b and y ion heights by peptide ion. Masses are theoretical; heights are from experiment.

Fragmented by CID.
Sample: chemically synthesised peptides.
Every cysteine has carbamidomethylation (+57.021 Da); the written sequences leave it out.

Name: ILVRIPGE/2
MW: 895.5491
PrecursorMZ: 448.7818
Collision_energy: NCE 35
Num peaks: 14
148.060 10 y1
227.175 360 b2
302.135 320 y3
326.244 40 b3
335.698 10 y6++
346.745 50 b6++
392.240 60 y7++
415.219 60 y4
482.345 70 b4
571.320 140 y5
595.429 350 b5
670.388 999 y6
749.503 30 b7
783.472 70 y7

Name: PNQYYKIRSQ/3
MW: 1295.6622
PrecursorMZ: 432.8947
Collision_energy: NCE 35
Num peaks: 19
147.076 130 y1
212.103 50 b2
234.108 20 y2
252.150 40 y4++
316.198 60 y5++
340.162 50 b3
390.210 230 y3
397.730 90 y6++
454.237 40 b7++
479.261 80 y7++
503.225 400 b4
532.288 30 b8++
543.291 260 y8++
575.804 140 b9++
600.312 999 y9++
631.389 90 y5
666.288 60 b5
794.452 40 y6
957.515 10 y7

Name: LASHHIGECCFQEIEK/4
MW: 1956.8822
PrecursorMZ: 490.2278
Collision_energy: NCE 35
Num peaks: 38
147.113 30 y1
185.128 20 b2
259.645 20 y4++
272.160 10 b3
273.643 10 b5++
276.155 90 y2
323.674 20 y5++
330.185 10 b6++
335.824 10 b9+++
358.696 70 b7++
389.239 220 y3
397.208 110 y6++
409.219 20 b4
423.217 60 b8++
438.190 220 b11+++
477.223 170 y7++
480.876 500 b12+++
503.232 80 b9++
518.282 420 y4
523.891 250 b13+++
546.278 30 b5
557.239 20 y8++
561.585 90 b14+++
562.917 30 y13+++
583.247 999 b10++
591.928 70 y14+++
604.599 280 b15+++
615.607 20 y15+++
621.760 10 y9++
646.341 579 y5
650.271 10 y10++
656.782 330 b11++
706.813 10 y11++
716.384 10 b7
720.811 130 b12++
785.332 180 b13++
793.409 120 y6
841.874 80 b14++

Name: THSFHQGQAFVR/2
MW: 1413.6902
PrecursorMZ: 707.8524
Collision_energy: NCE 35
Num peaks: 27
239.114 270 b2
274.187 30 y2
326.146 140 b3
403.219 10 y7++
421.256 80 y3
462.210 20 b8++
471.749 180 y8++
473.214 80 b4
492.293 150 y4
497.728 30 b9++
545.283 40 y9++
571.262 20 b10++
588.799 729 y10++
610.273 230 b5
620.352 80 y5
657.329 330 y11++
677.373 829 y6
738.332 260 b6
795.353 30 b7
805.432 659 y7
923.412 100 b8
942.490 829 y8
994.449 70 b9
1089.559 649 y9
1141.517 60 b10
1176.591 999 y10
1240.586 140 b11

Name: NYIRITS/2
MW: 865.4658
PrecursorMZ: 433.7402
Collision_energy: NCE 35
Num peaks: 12
207.098 30 y2
278.114 380 b2
320.182 50 y3
376.719 90 y6++
381.219 290 b6++
391.198 120 b3
476.283 210 y4
547.299 20 b4
589.367 999 y5
660.383 60 b5
752.430 20 y6
761.430 80 b6

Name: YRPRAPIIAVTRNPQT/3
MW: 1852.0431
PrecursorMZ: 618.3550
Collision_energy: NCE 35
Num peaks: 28
287.166 101 b4++
320.172 111 b2
322.685 61 b5++
345.177 71 y3
371.211 10 b6++
427.753 71 b7++
459.220 30 y4
484.295 121 b8++
519.814 121 b9++
569.348 434 b10++
573.326 50 b4
605.351 20 y11++
644.363 10 b5
697.923 111 b12++
716.369 262 y6
718.920 20 y13++
741.415 10 b6
754.944 151 b13++
767.447 999 y14++
803.470 30 b14++
815.437 182 y7
845.497 20 y15++
854.500 10 b7
867.500 50 b15++
886.474 252 y8
999.558 91 y9
1209.695 61 y11
1280.732 20 y12

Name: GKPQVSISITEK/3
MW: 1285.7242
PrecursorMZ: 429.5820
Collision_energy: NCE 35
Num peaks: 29
147.113 20 y1
186.124 170 b2
206.121 10 b4++
245.647 30 y4++
255.655 160 b5++
276.155 50 y2
283.176 20 b3
289.163 220 y5++
299.171 420 b6++
345.705 220 y6++
355.713 430 b7++
377.203 280 y3
389.221 370 y7++
399.229 220 b8++
411.235 470 b4
438.755 40 y8++
455.771 60 b9++
490.287 250 y4
502.785 20 y9++
506.295 350 b10++
510.303 250 b5
551.311 330 y10++
570.817 20 b11++
577.319 999 y5
597.336 160 b6
690.403 400 y6
710.420 130 b7
777.435 220 y7
797.452 20 b8

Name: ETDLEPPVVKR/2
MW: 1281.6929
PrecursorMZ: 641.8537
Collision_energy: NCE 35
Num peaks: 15
303.214 10 y2
346.124 40 b3
348.232 100 y6++
402.282 30 y3
412.753 90 y7++
459.209 40 b4
469.295 50 y8++
526.809 70 y9++
577.332 60 y10++
588.251 130 b5
598.404 50 y5
695.456 999 y6
824.499 170 y7
937.583 20 y8
1052.610 20 y9

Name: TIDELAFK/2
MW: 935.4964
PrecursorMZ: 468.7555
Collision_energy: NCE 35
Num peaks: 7
215.139 230 b2
294.181 20 y2
330.166 20 b3
365.218 20 y3
478.302 10 y4
607.345 30 y5
722.372 999 y6

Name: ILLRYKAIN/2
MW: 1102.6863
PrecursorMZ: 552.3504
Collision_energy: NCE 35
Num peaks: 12
227.175 280 b2
248.684 60 b4++
340.259 180 b3
382.724 120 y6++
429.782 10 b7++
439.266 999 y7++
445.277 20 y4
486.324 30 b8++
496.361 500 b4
764.441 679 y6
877.525 500 y7
990.609 20 y8

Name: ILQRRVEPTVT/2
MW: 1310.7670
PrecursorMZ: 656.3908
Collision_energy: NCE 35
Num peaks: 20
219.134 40 y2
227.175 10 b2
334.222 80 b5++
383.756 30 b6++
417.234 90 y4
448.277 699 b7++
479.277 10 y8++
496.804 40 b8++
511.335 50 b4
543.307 30 y9++
546.277 110 y5
547.327 290 b9++
596.862 999 b10++
599.849 20 y10++
667.436 10 b5
766.505 40 b6
801.446 40 y7
895.547 60 b7
1093.648 50 b9
1192.716 10 b10

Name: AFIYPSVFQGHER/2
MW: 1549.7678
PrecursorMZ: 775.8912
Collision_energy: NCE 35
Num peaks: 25
304.162 40 y2
332.197 160 b3
436.722 20 y7++
441.220 20 y3
480.238 20 y8++
495.260 60 b4
498.242 80 y4
528.765 340 y9++
592.313 20 b5
610.296 430 y10++
624.314 20 b11++
626.300 40 y5
666.838 180 y11++
679.345 10 b6
688.835 10 b12++
740.373 60 y12++
872.437 40 y7
925.482 20 b8
959.469 70 y8
1053.540 30 b9
1056.522 999 y9
1219.585 130 y10
1247.621 30 b11
1332.670 20 y11
1376.663 20 b12

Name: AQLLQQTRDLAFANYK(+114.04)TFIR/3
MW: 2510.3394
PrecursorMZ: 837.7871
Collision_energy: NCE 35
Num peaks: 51
268.663 20 y4++
288.203 100 y2
313.187 150 b3
389.732 60 y5++
426.271 110 b4
435.271 270 y3
470.272 120 b8++
471.264 230 y6++
527.786 160 b9++
528.285 440 y7++
536.319 669 y4
554.330 130 b5
563.804 460 y8++
584.328 420 b10++
619.846 330 b11++
637.338 390 y9++
672.857 220 y10++
682.388 130 b6
693.380 490 b12++
728.899 320 b13++
778.457 969 y5
783.436 180 b7
785.920 539 b14++
786.912 250 y12++
864.963 90 y13++
867.452 470 b15++
915.487 270 y14++
939.537 240 b8
941.520 969 y6
979.516 380 y15++
988.521 300 b16++
1039.045 290 b17++
1043.545 619 y16++
1054.564 230 b9
1055.563 999 y7
1100.087 629 y17++
1112.579 170 b18++
1126.600 539 y8
1156.629 739 y18++
1167.648 260 b10
1169.121 220 b19++
1220.658 100 y19++
1238.685 609 b11
1273.669 410 y9
1344.706 120 y10
1385.754 230 b12
1456.791 160 b13
1457.790 180 y11
1570.834 70 b14
1572.817 20 y12
1733.897 70 b15

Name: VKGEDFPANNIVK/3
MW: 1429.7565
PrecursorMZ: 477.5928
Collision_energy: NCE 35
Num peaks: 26
147.113 80 y1
228.171 30 b2
246.181 60 y2
294.179 40 y5++
329.698 70 y6++
338.669 460 b6++
359.265 40 y3
378.224 999 y7++
387.195 529 b7++
414.235 20 b4
422.714 619 b8++
451.758 60 y8++
509.272 40 y9++
529.262 60 b5
536.757 110 b10++
573.793 60 y10++
587.351 889 y5
593.299 849 b11++
602.304 140 y11++
642.833 370 b12++
658.388 350 y6
666.351 50 y12++
676.330 539 b6
755.441 250 y7
773.383 40 b7
844.420 30 b8